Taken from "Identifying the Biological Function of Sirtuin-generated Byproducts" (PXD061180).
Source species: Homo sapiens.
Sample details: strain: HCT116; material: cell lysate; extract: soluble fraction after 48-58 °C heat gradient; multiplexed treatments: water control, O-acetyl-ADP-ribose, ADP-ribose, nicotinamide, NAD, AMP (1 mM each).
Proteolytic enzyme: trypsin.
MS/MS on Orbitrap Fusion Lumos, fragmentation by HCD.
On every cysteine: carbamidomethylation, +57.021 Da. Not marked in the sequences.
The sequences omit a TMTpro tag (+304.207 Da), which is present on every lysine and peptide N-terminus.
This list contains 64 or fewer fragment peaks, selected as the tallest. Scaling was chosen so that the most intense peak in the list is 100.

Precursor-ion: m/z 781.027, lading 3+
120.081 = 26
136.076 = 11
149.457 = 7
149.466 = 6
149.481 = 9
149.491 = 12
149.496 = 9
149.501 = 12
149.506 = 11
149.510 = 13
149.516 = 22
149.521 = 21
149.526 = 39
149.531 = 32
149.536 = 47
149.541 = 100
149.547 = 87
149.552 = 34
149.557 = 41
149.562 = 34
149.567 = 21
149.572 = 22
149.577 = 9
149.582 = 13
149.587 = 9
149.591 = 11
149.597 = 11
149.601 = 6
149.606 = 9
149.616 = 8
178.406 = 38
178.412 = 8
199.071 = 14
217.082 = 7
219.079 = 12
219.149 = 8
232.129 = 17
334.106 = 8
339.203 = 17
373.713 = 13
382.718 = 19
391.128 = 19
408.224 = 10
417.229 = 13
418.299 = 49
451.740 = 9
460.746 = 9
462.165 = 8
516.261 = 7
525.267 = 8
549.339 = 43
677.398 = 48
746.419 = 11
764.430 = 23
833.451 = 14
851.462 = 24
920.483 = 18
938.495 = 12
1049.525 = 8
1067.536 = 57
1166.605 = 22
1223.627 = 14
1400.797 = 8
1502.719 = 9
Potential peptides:
1) IMQSSSEVGYDAM[Oxidation]AGDFVN	very high, 99%
Modified residues: oxidation on M13; Bond coverage: 10 of 18; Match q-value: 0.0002; Species: Homo sapiens; Measured neutral mass: 2340.059 Da
Annotation: 1067.536 b7+; 418.299 b1+; 677.398 b3+; 549.339 b2+; 120.081 Imm-F; 851.462 b5+; 764.430 b4+; 1166.605 b8+; 391.128 internal-M[Oxidation]AGD; 920.483 b6-H2O+; 232.129 y2+; 833.451 b5-H2O+; 1223.627 b9+; 938.495 b6+; 136.076 Imm-Y; 746.419 b4-H2O+; 334.106 internal-DAM[Oxidation]; 1049.525 b7-H2O+